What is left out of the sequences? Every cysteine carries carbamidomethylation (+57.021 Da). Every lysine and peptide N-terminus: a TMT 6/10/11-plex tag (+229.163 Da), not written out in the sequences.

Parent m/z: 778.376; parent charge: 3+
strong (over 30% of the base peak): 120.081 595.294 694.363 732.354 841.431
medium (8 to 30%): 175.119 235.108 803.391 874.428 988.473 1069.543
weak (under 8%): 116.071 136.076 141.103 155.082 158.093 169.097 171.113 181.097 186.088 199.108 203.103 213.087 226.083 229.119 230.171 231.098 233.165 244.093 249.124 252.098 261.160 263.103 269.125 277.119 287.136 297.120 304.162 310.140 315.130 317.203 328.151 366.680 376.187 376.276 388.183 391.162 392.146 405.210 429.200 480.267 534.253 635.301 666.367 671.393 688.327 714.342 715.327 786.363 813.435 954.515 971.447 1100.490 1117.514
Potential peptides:
1. SYDVFLDFENAAPTETER [almost certain]
Elemental formula: C101[13C]4H154N23[15N]O36; Monoisotopic mass: 2332.1062 Da; Matched intensity: 98%; Cleavages seen: 17 of 17; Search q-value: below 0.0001; Observed mass: 2332.106 Da; Residues whose order the peaks leave open: none
Identified fragments: 175.119: y1 +R | 304.162: y2 +E | 405.210: y3 +T | 534.253: y4 +E | 635.301: y5 +T | 732.354: y6 +P | 366.680: y6++ | 803.391: y7 +A | 874.428: y8 +A | 988.473: y9 +N | 1117.514: y10 +E | 317.203: b1 +S | 480.267: b2 +Y | 595.294: b3 +D | 694.363: b4 +V | 841.431: b5 +F | 954.515: b6 +L | 1069.543: b7 +D | 158.093: y1-NH3 | 287.136: y2-NH3 | 388.183: y3-NH3 | 714.342: y6-H2O | 715.327: y6-NH3 | 786.363: y7-NH3 | 429.200: y8-NH3++ | 971.447: y9-NH3 | 1100.490: y10-NH3 | 666.367: a4 | 813.435: a5 | 141.103: internal AP-CO | 169.097: internal AP | 171.113: internal PT-CO | 181.097: internal PT-H2O | 186.088: internal NA | 199.108: internal PT | 203.103: internal TE-CO | 213.087: internal TE-H2O | 226.083: internal EN-H2O | 229.119: internal LD | 231.098: internal TE | 233.165: internal FL-CO | 235.108: internal DF-CO | 244.093: internal EN | 249.124: internal FE-CO | 261.160: internal FL | 263.103: internal DF | 277.119: internal FE | 297.120: internal ENA-H2O | 310.140: internal PTE-H2O | 315.130: internal ENA | 328.151: internal PTE | 376.187: internal FLD | 391.162: internal FEN | 392.146: internal DFE | 120.081: imm F | 136.076: imm Y | 230.171: intact tag

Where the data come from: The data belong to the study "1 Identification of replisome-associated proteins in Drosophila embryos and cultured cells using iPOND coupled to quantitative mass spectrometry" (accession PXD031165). Organism of origin: Drosophila melanogaster. Experimental condition: extract: iPOND streptavidin pull-down of EdU-labelled nascent chromatin; multiplexed conditions: EdU pulse and thymidine chase replicates. Proteins were cut into peptides with trypsin. Fragmented using HCD.